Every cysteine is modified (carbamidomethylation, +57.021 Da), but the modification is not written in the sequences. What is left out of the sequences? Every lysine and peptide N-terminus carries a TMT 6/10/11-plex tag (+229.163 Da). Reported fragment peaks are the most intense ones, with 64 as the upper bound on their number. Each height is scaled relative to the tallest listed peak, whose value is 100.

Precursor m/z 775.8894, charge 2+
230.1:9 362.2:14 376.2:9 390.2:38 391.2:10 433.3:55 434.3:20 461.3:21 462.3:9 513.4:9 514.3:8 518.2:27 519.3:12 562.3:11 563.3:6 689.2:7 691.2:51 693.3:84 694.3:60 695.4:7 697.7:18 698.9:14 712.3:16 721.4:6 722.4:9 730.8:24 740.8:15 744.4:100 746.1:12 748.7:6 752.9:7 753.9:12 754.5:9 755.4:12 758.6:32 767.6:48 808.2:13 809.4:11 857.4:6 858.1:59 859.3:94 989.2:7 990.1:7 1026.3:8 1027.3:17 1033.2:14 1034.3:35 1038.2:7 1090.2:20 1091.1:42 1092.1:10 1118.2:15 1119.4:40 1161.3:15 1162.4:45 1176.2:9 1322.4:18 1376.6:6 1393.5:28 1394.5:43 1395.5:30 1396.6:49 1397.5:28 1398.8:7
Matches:
1. CAGPQDMEGK 0.99
Mods: only the fixed ones
Intensity explained: 27%
Cleavages seen: 8 of 9
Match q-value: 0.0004
Organism: Homo sapiens
Order not fixed by the main ion series: P4-Q5
Assignments: 376.2 (y1) | 433.3 (y2) | 562.3 (y3) | 693.3 (y4) | 808.2 (y5) | 1161.3 (y9) | 390.2 (b1) | 461.3 (b2) | 518.2 (b3) | 858.1 (b6) | 989.2 (b7) | 362.2 (a1) | 391.2 (b1 iso1) | 434.3 (y2 iso1) | 519.3 (b3 iso1)

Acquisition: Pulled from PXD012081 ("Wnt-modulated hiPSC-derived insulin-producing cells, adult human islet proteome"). The specimen is from Homo sapiens. Sample conditions: run type: fraction series; material: hiPSC-derived pancreatic endocrine cells and adult pancreatic islets (mixed in TMT pool); extract: basic pH reversed-phase peptide fraction. Protein digestion was performed with trypsin. Instrument and fragmentation method: Orbitrap Fusion, CID. Expect fragment mass errors of up to 0.5 m/z.